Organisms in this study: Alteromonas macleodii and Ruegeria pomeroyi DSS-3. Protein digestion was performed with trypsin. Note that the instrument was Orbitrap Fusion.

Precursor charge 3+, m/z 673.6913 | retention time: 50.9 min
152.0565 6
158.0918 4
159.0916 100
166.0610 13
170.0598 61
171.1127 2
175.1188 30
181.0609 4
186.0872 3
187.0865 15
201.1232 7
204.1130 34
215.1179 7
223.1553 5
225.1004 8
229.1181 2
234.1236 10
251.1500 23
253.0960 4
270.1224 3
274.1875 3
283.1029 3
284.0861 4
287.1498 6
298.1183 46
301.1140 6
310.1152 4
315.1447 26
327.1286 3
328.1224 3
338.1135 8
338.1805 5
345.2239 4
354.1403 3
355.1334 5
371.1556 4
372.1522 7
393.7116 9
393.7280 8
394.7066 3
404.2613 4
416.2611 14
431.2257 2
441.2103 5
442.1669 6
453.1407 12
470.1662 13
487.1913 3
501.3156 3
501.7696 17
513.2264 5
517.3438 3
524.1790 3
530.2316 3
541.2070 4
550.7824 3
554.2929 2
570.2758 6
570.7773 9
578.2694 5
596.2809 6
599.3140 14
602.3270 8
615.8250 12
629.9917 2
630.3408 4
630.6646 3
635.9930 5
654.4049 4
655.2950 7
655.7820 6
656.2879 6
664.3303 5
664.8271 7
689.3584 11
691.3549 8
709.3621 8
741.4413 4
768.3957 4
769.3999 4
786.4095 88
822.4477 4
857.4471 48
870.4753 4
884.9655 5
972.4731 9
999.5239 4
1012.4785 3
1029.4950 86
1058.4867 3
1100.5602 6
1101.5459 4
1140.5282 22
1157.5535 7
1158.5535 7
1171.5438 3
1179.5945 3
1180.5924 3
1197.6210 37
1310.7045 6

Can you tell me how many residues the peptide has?
The peptide has 19 residues.

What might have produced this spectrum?
- IHSGGGSILPTEESHITKR (99%)

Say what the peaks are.
* 1197.6210 = y10+
* 175.1188 = y1+
* 251.1500 = b2+
* 501.7696 = b11-H2O++
* 599.3140 = y10++
* 691.3549 = b8-H2O+
* 709.3621 = b8+
* 1100.5602 = y9+
* 596.2809 = b7+
* 1310.7045 = y11+
* 578.2694 = b7-H2O+
* 223.1553 = a2+
* 635.9930 = y18+++
* 884.9655 = y17++
* 338.1805 = b3+
* 822.4477 = b9+
* 741.4413 = y6+
* 999.5239 = y8+
* 870.4753 = y7+
* 404.2613 = y3+
* 654.4049 = y5+
* 158.0918 = y1-NH3+
* 1180.5924 = y10-NH3+
* 517.3438 = y4+
* 550.7824 = y9++
* 1179.5945 = y10-H2O+
Further peaks fit a co-eluting peptide: WQGDAPSGEAAVR, 2+, precursor 672.32. Ions: y2+ 274.1875, b2+ 315.1447, y3+ 345.2239, y4+ 416.2611, b4+ 487.1913, y6+ 602.3270, y7+ 689.3584, y8+ 786.4095, y9+ 857.4471, y10+ 972.4731, y11+ 1029.4950, y12+ 1157.5535